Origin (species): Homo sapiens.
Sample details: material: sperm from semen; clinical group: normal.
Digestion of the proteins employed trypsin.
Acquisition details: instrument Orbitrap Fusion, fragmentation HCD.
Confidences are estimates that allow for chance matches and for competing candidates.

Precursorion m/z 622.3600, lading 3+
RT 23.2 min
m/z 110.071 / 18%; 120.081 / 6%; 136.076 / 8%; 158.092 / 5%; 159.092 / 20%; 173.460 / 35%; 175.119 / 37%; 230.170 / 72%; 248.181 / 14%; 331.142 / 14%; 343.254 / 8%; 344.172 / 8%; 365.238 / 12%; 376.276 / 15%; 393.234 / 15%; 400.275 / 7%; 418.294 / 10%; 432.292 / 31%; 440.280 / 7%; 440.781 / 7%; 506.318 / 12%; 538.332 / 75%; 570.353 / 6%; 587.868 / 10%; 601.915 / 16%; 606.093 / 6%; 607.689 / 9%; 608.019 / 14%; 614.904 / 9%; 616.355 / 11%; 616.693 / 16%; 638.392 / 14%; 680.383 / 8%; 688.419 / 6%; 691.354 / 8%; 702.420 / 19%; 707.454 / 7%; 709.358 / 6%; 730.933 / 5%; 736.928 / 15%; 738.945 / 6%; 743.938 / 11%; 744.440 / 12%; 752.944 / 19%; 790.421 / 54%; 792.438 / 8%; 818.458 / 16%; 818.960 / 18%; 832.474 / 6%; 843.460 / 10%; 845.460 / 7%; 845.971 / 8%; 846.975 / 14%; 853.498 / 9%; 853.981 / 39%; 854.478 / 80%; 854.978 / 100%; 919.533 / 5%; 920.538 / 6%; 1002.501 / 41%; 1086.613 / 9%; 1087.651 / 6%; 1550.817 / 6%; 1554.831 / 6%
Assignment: [+229.1629]-YLK[+229.1629]PDVTQTWR
Probability correct: 99%
Mods: a TMT 6/10/11-plex tag on the N-terminus and a TMT 6/10/11-plex tag on K3; Formula: C81[13C]8H139N19[15N]2O22; Matched intensity: 48%; Backbone bonds with an ion: 9 of 10; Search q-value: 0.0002; Precursor neutral mass: 1864.058 Da
Interpreted peaks: {"b5++": 538.332, "intact tag": 230.170, "y6": 790.421, "y8": 1002.501, "y1": 175.119, "b3++": 432.292, "imm. W": 159.092, "b9++": 752.944, "b8++": 702.420, "precursor-H2O+++ isotope": 616.693, "b1": 393.234, "y10++": 736.928, "b7++": 638.392, "b2": 506.318, "a1": 365.238, "b9-H2O++ isotope": 744.440, "precursor-H2O+++": 616.355, "b9-H2O++": 743.938, "b6++": 587.868, "y9++": 680.383, "y5": 691.354, "y2-NH3": 344.172, "imm. Y": 136.076, "y1-NH3": 158.092}